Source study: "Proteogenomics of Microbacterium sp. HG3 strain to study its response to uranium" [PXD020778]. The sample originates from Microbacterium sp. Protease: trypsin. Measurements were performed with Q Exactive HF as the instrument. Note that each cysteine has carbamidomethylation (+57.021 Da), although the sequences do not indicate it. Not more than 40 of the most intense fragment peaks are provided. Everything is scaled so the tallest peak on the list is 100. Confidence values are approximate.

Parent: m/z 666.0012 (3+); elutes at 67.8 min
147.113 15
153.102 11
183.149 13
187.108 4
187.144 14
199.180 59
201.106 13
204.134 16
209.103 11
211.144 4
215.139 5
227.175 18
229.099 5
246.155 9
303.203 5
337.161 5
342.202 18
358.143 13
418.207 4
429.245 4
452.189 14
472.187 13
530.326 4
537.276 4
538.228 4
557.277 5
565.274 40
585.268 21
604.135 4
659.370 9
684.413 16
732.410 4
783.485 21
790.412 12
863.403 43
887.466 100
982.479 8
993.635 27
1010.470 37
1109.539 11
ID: AHQDLPSGGFVPMENIVGK
Posterior probability: 0.99
PTMs: none
Backbone bonds with an ion: 13 of 18
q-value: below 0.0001
Neutral mass: 1994.982 Da
Residues whose order the peaks leave open: A1-H2, P6-G9, N15-I16
Fragment matches: 147.113 y1, 204.134 y2, 303.203 y3, 530.326 y5, 659.370 y6, 790.412 y7, 887.466 y8, 209.103 b2, 337.161 b3, 452.189 b4, 565.274 b5, 863.403 b9, 1010.470 b10, 1109.539 b11, 187.108 y2-NH3, 537.276 a5, 982.479 a10, 183.149 internal LP-CO, 201.106 internal PM-CO, 211.144 internal LP, 229.099 internal PM, 358.143 internal PME, 472.187 internal PMEN, 585.268 internal PMENI